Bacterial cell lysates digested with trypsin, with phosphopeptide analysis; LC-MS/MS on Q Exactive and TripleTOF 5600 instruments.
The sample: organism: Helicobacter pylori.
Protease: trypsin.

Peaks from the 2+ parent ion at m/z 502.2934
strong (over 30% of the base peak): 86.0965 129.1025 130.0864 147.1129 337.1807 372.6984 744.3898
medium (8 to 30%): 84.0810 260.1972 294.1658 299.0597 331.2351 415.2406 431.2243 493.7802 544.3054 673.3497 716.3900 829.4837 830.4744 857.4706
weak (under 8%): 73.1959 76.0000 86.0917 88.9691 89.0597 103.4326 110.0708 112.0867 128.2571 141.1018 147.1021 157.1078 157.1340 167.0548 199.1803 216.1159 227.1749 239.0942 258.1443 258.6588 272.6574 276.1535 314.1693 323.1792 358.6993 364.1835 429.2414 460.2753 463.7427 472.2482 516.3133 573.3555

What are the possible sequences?
1. RHHLEAIK, very high

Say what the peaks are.
147.11 y1; 260.20 y2; 331.24 y3; 460.28 y4; 573.36 y5; 294.17 b2; 431.22 b3; 544.31 b4; 272.66 b4^2; 673.35 b5; 337.18 b5^2; 744.39 b6; 372.70 b6^2; 857.47 b7; 429.24 b7^2; 129.10 y1-H2O; 130.09 y1-NH3; 415.24 y7-H2O^2; 276.15 b2-H2O; 364.18 b6-NH3^2; 516.31 a4; 716.39 a6; 493.78 precursor-NH3^2; 314.17 internal-LEA; 84.08 imm. K-NH3; 86.10 imm. L/I; 110.07 imm. H; 112.09 imm. R-NH3

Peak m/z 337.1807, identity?
The ion b5^2 gives the peak at m/z 337.1807; it corresponds to the first 5 residues (RHHLE), charge 2+.

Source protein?
Valine--tRNA ligase (valS, A0A518YE24, Helicobacter pylori), residues 293 to 300.

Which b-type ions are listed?
b2, b3, b4, b5, b6 and b7.